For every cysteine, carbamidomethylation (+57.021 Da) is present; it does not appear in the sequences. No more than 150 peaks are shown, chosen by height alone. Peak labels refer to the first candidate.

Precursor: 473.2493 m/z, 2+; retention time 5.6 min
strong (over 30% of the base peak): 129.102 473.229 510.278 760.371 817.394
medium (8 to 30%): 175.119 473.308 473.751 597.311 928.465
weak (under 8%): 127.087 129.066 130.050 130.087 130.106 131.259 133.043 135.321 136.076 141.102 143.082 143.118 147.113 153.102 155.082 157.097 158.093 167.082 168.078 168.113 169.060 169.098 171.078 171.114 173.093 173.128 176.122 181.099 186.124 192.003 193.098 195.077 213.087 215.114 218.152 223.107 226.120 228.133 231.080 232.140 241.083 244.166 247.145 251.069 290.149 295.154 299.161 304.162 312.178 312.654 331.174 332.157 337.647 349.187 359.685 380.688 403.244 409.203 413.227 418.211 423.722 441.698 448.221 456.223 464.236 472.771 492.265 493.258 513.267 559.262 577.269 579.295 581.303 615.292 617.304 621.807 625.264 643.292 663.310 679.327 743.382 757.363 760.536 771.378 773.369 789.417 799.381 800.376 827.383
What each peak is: 175.119 y1, 312.178 y2, 413.227 y3, 510.278 y4, 597.311 y5, 299.161 y5++, 760.371 y6, 380.688 y6++, 817.394 y7, 409.203 y7++, 186.124 b2, 349.187 b3, 771.378 b7, 158.093 y1-NH3, 295.154 y2-NH3, 492.265 y4-H2O, 579.295 y5-H2O, 799.381 y7-H2O, 800.376 y7-NH3, 168.113 b2-H2O, 169.098 b2-NH3, 331.174 b3-H2O, 332.157 b3-NH3, 418.211 b4-H2O, 743.382 a7, 136.076 imm. Y, 176.122 y1 isotope
Sequence: KGYSPTHR, probability 0.99
Calculated mass: 944.4828 Da; Precursor mass error: +1.3 ppm; Intensity explained: 49%; Bonds covered: 7 of 7; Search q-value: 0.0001; Organism: Homo sapiens

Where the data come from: The sample analysed here came from Homo sapiens. The study compares the glomerular proteome of two forms of C3 glomerulopathy, dense deposit disease and C3 glomerulonephritis, to explain why deposits appear dense only in dense deposit disease. Glomeruli were laser-microdissected from kidney biopsies of patient cases and controls and analysed by label-free LC-MS/MS. The sample: material: laser-microdissected glomeruli (FFPE kidney biopsy). The digest was prepared with trypsin.